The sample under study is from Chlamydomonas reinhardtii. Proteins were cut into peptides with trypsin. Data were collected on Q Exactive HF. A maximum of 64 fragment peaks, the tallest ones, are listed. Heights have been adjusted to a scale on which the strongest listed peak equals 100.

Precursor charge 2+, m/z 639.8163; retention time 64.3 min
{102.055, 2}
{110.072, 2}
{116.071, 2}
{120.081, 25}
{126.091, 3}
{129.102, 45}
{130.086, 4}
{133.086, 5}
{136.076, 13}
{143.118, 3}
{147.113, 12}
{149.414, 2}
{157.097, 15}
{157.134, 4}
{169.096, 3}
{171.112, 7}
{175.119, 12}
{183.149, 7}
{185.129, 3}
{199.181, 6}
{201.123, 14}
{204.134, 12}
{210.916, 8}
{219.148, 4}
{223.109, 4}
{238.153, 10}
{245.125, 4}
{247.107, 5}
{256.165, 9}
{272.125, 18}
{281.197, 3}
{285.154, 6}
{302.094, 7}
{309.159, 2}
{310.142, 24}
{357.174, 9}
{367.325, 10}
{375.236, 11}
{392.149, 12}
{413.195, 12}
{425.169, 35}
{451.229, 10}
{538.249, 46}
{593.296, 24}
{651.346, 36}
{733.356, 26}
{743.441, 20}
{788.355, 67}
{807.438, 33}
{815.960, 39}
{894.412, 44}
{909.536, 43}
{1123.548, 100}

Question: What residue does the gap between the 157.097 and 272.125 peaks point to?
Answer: A difference of 115.028 is observed; it matches aspartate (D), residue mass 115.027.

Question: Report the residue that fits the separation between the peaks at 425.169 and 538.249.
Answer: Subtraction gives 113.080, which matches the residue mass of leucine or isoleucine (L/I) (113.084).

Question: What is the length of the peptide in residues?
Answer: Residues: 11.

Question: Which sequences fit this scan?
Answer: GVDLDQLLDM[Dioxidation]K
Certainty: 0.90
Also possible: none in contention

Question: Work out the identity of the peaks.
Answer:
mz,ion
147.11,y1
310.14,y2
425.17,y3
538.25,y4
651.35,y5
894.41,y7
157.10,b2
272.13,b3
130.09,y1-NH3
129.10,a2
357.17,internal LDQ
392.15,internal LDM[Dioxidation]

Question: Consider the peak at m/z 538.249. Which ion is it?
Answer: m/z 538.249 is identified as y4, representing the last 4 residues (LDMK), charge 1+.